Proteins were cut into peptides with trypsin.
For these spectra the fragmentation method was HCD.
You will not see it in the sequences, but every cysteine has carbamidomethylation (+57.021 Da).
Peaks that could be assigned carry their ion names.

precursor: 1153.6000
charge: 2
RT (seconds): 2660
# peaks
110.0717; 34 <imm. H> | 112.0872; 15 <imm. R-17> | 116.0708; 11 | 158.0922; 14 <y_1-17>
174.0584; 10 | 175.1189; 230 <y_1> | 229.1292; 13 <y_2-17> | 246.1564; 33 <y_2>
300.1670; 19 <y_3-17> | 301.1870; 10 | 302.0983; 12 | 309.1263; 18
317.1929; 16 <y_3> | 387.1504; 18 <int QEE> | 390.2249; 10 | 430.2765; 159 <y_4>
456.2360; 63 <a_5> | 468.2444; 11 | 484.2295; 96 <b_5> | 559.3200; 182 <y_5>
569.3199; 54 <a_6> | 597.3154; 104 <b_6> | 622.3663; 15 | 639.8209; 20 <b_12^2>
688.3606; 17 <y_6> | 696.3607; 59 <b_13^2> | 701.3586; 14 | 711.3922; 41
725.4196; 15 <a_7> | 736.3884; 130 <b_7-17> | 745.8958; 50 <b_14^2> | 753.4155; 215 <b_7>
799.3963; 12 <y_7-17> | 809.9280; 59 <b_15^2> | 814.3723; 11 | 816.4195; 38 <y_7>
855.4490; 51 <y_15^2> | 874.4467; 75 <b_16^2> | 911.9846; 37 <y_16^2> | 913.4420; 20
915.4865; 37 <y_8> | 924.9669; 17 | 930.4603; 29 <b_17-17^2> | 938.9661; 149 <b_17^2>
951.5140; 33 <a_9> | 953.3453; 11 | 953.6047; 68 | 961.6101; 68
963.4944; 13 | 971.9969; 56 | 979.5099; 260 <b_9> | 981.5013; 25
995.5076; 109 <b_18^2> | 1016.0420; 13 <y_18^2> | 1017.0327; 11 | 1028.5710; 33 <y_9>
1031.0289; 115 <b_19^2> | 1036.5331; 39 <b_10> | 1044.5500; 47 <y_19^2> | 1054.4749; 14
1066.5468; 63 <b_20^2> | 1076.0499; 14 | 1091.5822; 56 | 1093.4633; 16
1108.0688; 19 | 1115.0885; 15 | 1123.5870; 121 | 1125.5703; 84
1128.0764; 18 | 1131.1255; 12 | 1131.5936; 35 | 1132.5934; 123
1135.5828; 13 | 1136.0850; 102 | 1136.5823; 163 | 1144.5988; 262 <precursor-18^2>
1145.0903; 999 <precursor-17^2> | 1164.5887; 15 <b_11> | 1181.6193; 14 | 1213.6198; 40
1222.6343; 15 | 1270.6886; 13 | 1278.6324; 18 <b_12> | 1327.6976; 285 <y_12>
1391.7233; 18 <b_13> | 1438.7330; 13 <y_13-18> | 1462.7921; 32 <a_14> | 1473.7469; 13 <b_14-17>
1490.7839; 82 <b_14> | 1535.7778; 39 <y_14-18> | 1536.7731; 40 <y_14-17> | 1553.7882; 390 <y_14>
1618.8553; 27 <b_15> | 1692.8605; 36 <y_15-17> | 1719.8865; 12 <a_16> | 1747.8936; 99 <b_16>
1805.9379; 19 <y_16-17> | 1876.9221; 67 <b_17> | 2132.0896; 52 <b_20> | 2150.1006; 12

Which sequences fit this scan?
FAGAHLRPEGQNLVQEELAAR
Assignment confidence: firm
Competing matches: none close

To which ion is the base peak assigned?
The peak at m/z 1145.0903 is assigned to precursor-17^2, which represents the whole peptide after loss of ammonia.